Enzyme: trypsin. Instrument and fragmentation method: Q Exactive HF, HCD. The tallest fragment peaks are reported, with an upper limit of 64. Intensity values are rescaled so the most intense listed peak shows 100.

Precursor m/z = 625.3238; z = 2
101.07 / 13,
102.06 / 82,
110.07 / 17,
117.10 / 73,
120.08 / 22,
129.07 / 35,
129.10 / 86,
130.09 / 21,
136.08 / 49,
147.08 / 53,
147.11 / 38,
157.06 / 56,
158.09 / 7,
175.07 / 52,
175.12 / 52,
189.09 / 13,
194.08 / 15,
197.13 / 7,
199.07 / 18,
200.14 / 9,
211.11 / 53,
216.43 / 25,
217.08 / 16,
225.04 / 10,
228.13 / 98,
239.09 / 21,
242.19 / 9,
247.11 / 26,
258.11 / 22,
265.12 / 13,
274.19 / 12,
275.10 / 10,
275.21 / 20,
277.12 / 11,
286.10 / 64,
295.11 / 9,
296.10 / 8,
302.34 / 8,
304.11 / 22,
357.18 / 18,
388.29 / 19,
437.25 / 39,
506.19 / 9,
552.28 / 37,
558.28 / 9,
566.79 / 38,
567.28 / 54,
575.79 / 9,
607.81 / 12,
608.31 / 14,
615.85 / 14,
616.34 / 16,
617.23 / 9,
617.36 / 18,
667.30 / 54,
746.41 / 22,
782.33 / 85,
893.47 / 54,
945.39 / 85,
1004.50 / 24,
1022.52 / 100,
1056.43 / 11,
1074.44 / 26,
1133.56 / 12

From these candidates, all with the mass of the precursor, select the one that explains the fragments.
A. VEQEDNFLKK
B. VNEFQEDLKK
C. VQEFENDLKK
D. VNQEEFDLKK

The answer is C. Matches among the b and y ions: 7 for A, 5 for B, 11 for C and 5 for D.

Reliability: confident, 99%
Annotation:
101.07	immonium Q
102.06	immonium E
120.08	immonium F
129.10	y1-H2O
130.09	y1-NH3
147.11	y1
200.14	a2
211.11	b2-NH3
228.13	b2
275.21	y2
357.18	b3
388.29	y3
506.19	internal FEND
552.28	b9++
566.79	y9-H2O++
567.28	y9-NH3++
575.79	y9++
617.36	y5
746.41	y6
893.47	y7
1004.50	y8-H2O
1022.52	y8
Probable co-eluting peptide: SSEYDDDYVR (2+, m/z 624.75): b2 175.07, y1 175.12, y2 274.19, b3 304.11, y3 437.25, y5 667.30, y6 782.33, y7 945.39, y8 1074.44